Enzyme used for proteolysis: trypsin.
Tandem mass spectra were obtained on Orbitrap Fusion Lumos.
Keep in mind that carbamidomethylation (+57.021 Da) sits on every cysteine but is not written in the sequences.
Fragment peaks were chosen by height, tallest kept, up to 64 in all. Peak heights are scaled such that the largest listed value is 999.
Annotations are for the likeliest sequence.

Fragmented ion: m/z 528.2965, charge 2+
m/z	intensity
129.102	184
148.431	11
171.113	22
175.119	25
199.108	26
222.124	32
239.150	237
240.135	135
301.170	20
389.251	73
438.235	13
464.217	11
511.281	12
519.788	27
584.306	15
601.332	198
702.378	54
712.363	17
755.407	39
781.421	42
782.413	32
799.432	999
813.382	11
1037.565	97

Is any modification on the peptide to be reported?
No, nothing to report.

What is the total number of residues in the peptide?
Residue count: 9.

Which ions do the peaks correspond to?
175.119 (y1+), 389.251 (y3+), 601.332 (y5+), 301.170 (y5++), 702.378 (y6+), 799.432 (y7+), 584.306 (y5-NH3+), 781.421 (y7-H2O+), 782.413 (y7-NH3+), 239.150 (b2-H2O+), 240.135 (b2-NH3+), 438.235 (b4-NH3+), 519.788 (parent-NH3++), 171.113 (int PT-CO), 199.108 (int PT)

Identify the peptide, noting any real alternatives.
QKPTPDTLR
Probability correct: 0.99